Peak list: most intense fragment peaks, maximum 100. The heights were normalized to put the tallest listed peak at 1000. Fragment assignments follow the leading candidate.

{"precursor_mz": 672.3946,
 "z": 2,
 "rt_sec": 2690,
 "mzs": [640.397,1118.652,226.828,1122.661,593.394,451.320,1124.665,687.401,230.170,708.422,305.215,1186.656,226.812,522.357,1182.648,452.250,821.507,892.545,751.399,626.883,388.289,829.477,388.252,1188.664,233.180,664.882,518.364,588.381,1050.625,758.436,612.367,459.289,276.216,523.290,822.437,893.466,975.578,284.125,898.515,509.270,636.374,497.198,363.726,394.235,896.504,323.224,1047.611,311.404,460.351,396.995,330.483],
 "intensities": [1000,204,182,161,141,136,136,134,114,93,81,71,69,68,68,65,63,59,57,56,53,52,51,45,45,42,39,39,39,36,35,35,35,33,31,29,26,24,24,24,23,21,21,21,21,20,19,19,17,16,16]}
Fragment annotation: {"451.320": "y1+", "522.357": "y2+", "593.394": "y3+", "708.422": "y4+", "821.507": "y5+", "892.545": "y6+", "452.250": "b1+", "523.290": "b2+", "636.374": "b3+", "751.399": "b4+", "822.437": "b5+", "893.466": "b6+", "459.289": "b2-CH4SO+", "687.401": "b4-CH4SO+", "758.436": "b5-CH4SO+", "829.477": "b6-CH4SO+", "640.397": "precursor-CH4SO++", "305.215": "intact tag"}
Peptide candidates:
1. [TMTpro]-M[Oxidation]AIDAAK[TMTpro] (99%)
PTMs: a TMTpro tag on the N-terminus, oxidation on M1 and a TMTpro tag on K7
Monoisotopic mass: 1342.7776 Da
Mass error: -2.2 ppm
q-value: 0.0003
Protein's organism: Bdellovibrio bacteriovorus
Residues the ladder does not order: none

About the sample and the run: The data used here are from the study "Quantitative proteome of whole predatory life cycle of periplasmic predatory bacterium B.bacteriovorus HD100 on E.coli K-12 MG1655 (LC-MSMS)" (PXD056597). The sample is from Bdellovibrio bacteriovorus HD100. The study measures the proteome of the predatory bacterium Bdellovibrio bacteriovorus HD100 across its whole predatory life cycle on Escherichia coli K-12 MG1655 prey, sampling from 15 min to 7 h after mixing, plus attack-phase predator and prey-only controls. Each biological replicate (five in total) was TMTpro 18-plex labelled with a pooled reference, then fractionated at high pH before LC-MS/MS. Sample details: strain: HD100 and K-12 MG1655; material: cell pellet; genotype: wild type; medium: Ca/HEPES buffer. The digestion used trypsin. Note that the instrument was Orbitrap Fusion Lumos.